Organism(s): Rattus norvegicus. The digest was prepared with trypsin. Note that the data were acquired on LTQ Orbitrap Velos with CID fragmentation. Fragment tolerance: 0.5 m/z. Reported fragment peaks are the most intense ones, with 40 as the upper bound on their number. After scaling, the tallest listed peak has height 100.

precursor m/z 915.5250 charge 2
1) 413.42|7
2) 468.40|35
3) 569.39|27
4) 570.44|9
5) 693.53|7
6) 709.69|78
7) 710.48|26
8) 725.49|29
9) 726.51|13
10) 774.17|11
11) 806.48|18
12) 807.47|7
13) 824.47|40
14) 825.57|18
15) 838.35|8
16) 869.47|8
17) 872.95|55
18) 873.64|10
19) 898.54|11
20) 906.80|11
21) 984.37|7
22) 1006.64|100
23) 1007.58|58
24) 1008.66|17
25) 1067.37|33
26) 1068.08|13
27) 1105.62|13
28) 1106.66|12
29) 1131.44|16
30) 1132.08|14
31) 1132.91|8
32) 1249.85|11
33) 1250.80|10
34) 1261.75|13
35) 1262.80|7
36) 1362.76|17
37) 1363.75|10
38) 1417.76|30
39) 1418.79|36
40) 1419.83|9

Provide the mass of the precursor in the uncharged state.
M = (m/z − 1.00728) × 2 = 1829.035 Da.

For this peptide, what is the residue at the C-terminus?
R = arginine.

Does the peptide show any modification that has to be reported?
No, nothing to report.

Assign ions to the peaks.
468.40 → y4+
569.39 → y5+
838.35 → y8+
1006.64 → y10+
1249.85 → y13+
1417.76 → y15+
709.69 → y15++
774.17 → y16++
413.42 → b4+
824.47 → b9+
1261.75 → b14+
1362.76 → b15+
806.48 → b9-H2O+
725.49 → y7+ or b8+
1105.62 → b12+ or y11+
906.80 → precursor-H2O++
570.44 → y5+ 13C
825.57 → b9+ 13C
1007.58 → y10+ 13C
1250.80 → y13+ 13C
1262.80 → b14+ 13C
1363.75 → b15+ 13C

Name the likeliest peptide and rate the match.
VAIEPAGSVPALGVTPPVR (99%)